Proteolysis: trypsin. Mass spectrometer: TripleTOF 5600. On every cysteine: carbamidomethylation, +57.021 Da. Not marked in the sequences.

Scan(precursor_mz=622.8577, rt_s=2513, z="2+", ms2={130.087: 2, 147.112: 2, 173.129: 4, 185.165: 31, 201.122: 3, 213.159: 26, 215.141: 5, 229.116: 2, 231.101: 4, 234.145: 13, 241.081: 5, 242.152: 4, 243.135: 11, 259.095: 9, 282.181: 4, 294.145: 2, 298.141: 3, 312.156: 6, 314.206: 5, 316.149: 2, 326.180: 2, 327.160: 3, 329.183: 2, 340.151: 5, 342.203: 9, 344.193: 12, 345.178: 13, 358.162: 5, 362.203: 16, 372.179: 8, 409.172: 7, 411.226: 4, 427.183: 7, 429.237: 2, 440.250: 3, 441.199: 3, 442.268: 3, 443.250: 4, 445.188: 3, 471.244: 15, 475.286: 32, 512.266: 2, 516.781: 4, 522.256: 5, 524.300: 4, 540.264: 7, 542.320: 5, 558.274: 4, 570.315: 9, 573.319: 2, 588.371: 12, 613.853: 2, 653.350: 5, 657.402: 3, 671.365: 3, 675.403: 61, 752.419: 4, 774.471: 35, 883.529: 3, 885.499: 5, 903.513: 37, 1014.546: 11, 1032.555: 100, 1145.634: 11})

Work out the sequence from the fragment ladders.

The precursor is at m/z 622.8577, its charge is 2+, and its neutral mass is 1243.701 Da.

y ions: C-terminus first, starting mass water plus a proton (19.018):
y1 147.112: +128.094 = K
y2 234.145: +87.033 = S
y3 362.203: +128.058 = Q
y4 475.286: +113.083 = L/I
y5 588.371: +113.085 = L/I
y6 675.403: +87.032 = S
y7 774.471: +99.068 = V
y8 903.513: +129.042 = E
y9 1032.555: +129.042 = E
y10 1145.634: +113.079 = L/I
Step from the last y ion to MH+: 99.07 = V

Reading the b ions from the N-terminus, with a proton (1.007) as the start:
b2 213.159: +212.152 = a mass that would fit L/I + V
b3 342.203: +129.044 = E
b4 471.244: +129.041 = E
b5 570.315: +99.071 = V

The spectrum is assigned to VLEEVSILQSK, calculated mass 1243.702 Da. The steps do not tell L from I, so the letters chosen there are not shown by the ladders.

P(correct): 99%
Peak labels: 130.087 y_1-NH3, 147.112 y_1, 173.129 int SI-CO, 185.165 a_2, 201.122 int SI, 213.159 b_2, 215.141 int LE-CO, 229.116 int EV, 234.145 y_2, 241.081 int EE-H2O, 243.135 int LE, 259.095 int EE, 298.141 int EVS-H2O, 314.206 a_3, 316.149 int EVS, 329.183 int LQS, 340.151 int EEV-H2O, 342.203 b_3, 344.193 y_3-H2O, 345.178 y_3-NH3, 358.162 int EEV, 362.203 y_3, 372.179 int LEE, 429.237 int EVSI, 442.268 int SILQ, 443.250 y_8-H2O²⁺, 471.244 b_4, 475.286 y_4, 516.781 y_9²⁺, 542.320 a_5, 570.315 b_5, 573.319 y_10²⁺, 588.371 y_5, 613.853 precursor-H2O²⁺, 675.403 y_6, 752.419 b_7-H2O, 774.471 y_7, 885.499 y_8-H2O, 903.513 y_8, 1014.546 y_9-H2O, 1032.555 y_9, 1145.634 y_10